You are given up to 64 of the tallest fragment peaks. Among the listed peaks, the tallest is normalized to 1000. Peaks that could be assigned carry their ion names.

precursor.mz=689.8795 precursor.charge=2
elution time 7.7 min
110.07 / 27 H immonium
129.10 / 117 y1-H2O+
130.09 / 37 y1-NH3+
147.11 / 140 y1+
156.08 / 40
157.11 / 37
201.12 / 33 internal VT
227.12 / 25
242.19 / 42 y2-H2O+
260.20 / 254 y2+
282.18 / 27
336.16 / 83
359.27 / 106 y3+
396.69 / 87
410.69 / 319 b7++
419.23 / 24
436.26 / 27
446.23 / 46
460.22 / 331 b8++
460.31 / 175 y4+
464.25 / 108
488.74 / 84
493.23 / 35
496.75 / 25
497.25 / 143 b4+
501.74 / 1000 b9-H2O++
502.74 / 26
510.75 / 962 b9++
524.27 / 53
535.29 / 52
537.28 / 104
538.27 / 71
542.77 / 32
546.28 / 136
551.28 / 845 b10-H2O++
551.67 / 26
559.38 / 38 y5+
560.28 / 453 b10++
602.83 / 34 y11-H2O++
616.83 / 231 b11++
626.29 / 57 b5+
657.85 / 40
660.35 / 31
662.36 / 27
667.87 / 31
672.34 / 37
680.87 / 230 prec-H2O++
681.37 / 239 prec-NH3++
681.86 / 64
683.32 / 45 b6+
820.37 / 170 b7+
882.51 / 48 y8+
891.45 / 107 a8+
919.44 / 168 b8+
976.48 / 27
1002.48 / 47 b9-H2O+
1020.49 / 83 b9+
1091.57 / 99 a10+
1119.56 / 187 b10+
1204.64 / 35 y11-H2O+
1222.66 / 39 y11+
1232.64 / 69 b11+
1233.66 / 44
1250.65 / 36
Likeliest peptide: RPQDEGHVTVLK - 0.99
Formula: C59H99N19O19 | Precursor mass error: +5.8 ppm | Bond coverage: 9 of 11 | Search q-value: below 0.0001 | Precursor neutral mass: 1377.744 Da

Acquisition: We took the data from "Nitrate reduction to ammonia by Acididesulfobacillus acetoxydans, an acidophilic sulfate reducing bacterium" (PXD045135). Taxon: Acididesulfobacillus acetoxydans. Sample conditions: strain: DSM 29876; material: cells; medium: anoxic basal medium with glycerol and yeast extract; time: mid-exponential phase; treatment: nitrate as electron acceptor (20 mM nitrate). Peptides were produced with trypsin as the protease. Acquisition: HCD on Orbitrap Exploris 480.